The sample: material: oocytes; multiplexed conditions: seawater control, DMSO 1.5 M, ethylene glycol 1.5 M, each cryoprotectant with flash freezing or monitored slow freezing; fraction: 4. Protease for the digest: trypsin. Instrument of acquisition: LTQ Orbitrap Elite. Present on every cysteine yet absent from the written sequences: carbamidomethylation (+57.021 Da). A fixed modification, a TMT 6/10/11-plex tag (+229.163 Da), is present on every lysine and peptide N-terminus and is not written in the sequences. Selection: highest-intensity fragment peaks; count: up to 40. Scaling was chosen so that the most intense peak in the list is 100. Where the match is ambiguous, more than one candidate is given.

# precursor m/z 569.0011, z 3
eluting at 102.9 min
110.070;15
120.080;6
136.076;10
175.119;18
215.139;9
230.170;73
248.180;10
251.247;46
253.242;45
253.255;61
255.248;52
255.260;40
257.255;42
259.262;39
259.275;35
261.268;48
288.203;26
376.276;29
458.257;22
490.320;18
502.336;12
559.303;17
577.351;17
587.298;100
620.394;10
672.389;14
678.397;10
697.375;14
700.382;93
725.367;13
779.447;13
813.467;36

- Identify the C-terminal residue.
  Residue: lysine (K).

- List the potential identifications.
  NNELLITTSNK, firm, 99%

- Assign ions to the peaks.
  376.276: y1+; 490.320: y2+; 577.351: y3+; 678.397: y4+; 779.447: y5+; 458.257: b2+; 587.298: b3+; 700.382: b4+; 813.467: b5+; 672.389: y10-H2O++; 559.303: a3+; 230.170: intact tag

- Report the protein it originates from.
  Obscurin-RhoGEF (MGAL_10B050380, A0A8B6D3Z8), residues 462 to 472.

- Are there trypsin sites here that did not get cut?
  It has none.

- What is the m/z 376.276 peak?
  m/z 376.276 is due to y1+, that is, the last residue (K), charge 1+.